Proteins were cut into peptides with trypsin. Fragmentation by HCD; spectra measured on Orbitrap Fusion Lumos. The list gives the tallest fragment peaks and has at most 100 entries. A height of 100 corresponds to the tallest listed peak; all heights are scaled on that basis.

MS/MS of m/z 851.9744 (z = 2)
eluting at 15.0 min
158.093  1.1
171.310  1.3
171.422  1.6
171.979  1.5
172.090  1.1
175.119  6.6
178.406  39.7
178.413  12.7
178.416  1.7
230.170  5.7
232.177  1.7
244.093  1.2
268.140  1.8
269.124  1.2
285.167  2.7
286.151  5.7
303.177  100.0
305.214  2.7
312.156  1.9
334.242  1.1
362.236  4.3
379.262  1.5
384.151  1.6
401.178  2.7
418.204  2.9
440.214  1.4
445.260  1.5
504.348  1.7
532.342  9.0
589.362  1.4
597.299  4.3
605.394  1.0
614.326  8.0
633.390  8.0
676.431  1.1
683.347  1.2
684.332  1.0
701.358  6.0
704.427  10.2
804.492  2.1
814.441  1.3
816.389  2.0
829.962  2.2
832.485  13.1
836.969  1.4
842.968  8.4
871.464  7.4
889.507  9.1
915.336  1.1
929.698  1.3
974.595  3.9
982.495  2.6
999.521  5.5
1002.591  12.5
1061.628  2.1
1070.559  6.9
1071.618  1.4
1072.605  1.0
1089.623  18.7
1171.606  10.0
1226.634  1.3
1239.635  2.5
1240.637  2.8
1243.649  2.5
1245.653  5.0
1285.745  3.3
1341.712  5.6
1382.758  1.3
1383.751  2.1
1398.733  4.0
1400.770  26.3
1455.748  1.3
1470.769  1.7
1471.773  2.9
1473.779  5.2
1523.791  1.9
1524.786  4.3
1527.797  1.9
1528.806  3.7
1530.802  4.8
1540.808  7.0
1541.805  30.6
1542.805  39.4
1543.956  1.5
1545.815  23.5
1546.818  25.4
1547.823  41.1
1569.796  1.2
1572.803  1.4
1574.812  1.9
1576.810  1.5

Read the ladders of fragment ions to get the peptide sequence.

The neutral mass is 1701.934 Da for the 2+ precursor at m/z 851.9744.

With water plus a proton (19.018) as the starting point, the y ladder from the C-terminus reads:
y1 175.119: +156.101 = R
y2 303.177: +128.058 = Q
y3 418.204: +115.027 = D
y5 614.326: +196.122 = a gap (could be P + V, in either order)
y6 701.358: +87.032 = S
y7 814.441: +113.083 = L/I
y8 871.464: +57.023 = G
y9 999.521: +128.057 = Q
y10 1070.559: +71.038 = A
y11 1171.606: +101.047 = T
y? 1341.712: +170.106 = a gap (could be A + V, or G + L/I, in either order)
Beyond the last y ion, up to the whole peptide (MH+): 361.23 = G with the terminal +304.21

b series, N-terminal residue first, counted from a proton (1.007):
b1 362.236: +361.229 = G with the terminal +304.21
b? 532.342: +170.106 = a gap (could be A + V, or G + L/I, in either order)
b? 633.390: +101.048 = T
b? 704.427: +71.037 = A
b? 832.485: +128.058 = Q
b? 889.507: +57.022 = G
b? 1002.591: +113.084 = L/I
b? 1089.623: +87.032 = S
b? 1285.745: +196.122 = a gap (could be P + V, in either order)
b? 1400.770: +115.025 = D
Mass difference, last b ion to MH+ minus H2O: 284.16 = a gap (could be Q + R, in either order)

What the steps support is [+304.2071]-G[gap 170.106]TAQGLS[gap 196.122]DQR; they leave the rest open. I and L are not distinguished.

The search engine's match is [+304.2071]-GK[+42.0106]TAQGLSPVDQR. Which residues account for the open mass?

The gap of 170.106 is K[+42.0106], calculated 170.106.
The gap of 196.122 is PV, calculated 196.121.
Its calculated mass is 1701.933 Da, and the precursor gives 1701.934.

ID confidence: 0.90
Peaks accounted for: 158.093 is y1-NH3, 175.119 is y1, 244.093 is int DQ, 285.167 is y2-H2O, 286.151 is y2-NH3, 303.177 is y2, 305.214 is tag ion, 312.156 is int PVD, 334.242 is a1, 362.236 is b1, 401.178 is y3-NH3, 418.204 is y3, 440.214 is int PVDQ, 445.260 is b6++, 504.348 is a2, 532.342 is b2, 597.299 is y5-NH3, 605.394 is a3, 614.326 is y5, 633.390 is b3, 676.431 is a4, 683.347 is y6-H2O, 684.332 is y6-NH3, 701.358 is y6, 704.427 is b4, 804.492 is a5, 814.441 is y7, 832.485 is b5, 842.968 is precursor-H2O++, 871.464 is y8, 889.507 is b6, 974.595 is a7, 982.495 is y9-NH3, 999.521 is y9, 1002.591 is b7, 1061.628 is a8, 1070.559 is y10, 1071.618 is b8-H2O, 1072.605 is b8-NH3, 1089.623 is b8, 1171.606 is y11, 1285.745 is b10, 1341.712 is y12, 1382.758 is b11-H2O, 1383.751 is b11-NH3, 1400.770 is b11